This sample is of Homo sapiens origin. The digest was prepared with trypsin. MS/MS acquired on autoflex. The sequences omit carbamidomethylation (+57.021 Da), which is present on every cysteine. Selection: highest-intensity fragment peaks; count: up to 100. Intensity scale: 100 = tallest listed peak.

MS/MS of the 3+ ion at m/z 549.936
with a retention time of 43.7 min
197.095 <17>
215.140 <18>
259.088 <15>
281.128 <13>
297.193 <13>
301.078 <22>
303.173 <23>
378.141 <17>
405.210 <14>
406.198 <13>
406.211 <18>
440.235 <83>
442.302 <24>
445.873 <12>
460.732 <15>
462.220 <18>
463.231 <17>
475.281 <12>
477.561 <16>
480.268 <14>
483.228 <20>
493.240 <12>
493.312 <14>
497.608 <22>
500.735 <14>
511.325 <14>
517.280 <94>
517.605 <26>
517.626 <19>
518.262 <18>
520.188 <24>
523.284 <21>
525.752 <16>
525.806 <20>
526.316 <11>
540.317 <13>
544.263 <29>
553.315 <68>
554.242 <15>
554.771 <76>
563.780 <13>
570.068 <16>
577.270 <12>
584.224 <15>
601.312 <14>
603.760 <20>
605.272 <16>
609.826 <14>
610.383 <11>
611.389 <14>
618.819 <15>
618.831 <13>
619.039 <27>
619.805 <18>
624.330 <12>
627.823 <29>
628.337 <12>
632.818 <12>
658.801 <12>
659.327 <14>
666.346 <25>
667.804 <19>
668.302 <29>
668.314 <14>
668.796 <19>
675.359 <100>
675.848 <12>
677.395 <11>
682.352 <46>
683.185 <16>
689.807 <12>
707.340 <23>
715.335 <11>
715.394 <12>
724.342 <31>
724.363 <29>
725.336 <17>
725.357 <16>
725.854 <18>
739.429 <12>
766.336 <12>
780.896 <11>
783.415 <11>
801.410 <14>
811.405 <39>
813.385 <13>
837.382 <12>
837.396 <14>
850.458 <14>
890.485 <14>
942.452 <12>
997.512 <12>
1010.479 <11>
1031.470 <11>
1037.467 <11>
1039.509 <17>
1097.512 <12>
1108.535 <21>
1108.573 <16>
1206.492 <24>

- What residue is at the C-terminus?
  Arginine [R].

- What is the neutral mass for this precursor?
  1646.786 Da, the result of (m/z minus 1.00728) times 3.

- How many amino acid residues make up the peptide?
  Its length is 13 residues.

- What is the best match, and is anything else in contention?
  1. SLLKS(+79.97)VEEELHQR: very strong, 99%

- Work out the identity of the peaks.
  303.173 y2+, 406.211 y6++, 440.235 y3+, 442.302 b4+, 462.220 y7-NH3++, 511.325 b5-H3PO4+, 517.280 prec-H3PO4+++, 544.263 prec-NH3+++, 553.315 y4+, 554.771 y9-H3PO4++, 603.760 y9++, 610.383 b6-H3PO4+, 618.819 y10-H3PO4++, 624.330 b11-H3PO4++, 658.801 y10-H2O++, 667.804 y10++, 668.302 y10++ iso1, 675.359 y11-H3PO4++, 682.352 y5+, 715.335 y11-H2O++, 724.342 y11++, 739.429 b7-H3PO4+, 780.896 y12++, 811.405 y6+, 837.396 b7+, 997.512 b9-H3PO4+, 1039.509 y8+, 1108.535 y9-H3PO4+, 1206.492 y9+

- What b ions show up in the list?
  b4 and b7.

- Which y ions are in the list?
  y2, y3, y4, y5, y6, y8, y9, y10, y11 and y12.

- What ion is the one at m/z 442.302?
  The peak at m/z 442.302 is b4+: the first 4 residues (SLLK), charge 1+.

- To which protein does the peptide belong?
  Mitogen-activated protein kinase kinase kinase kinase 3 (MAP4K3, Q8IVH8), residues 394 to 406.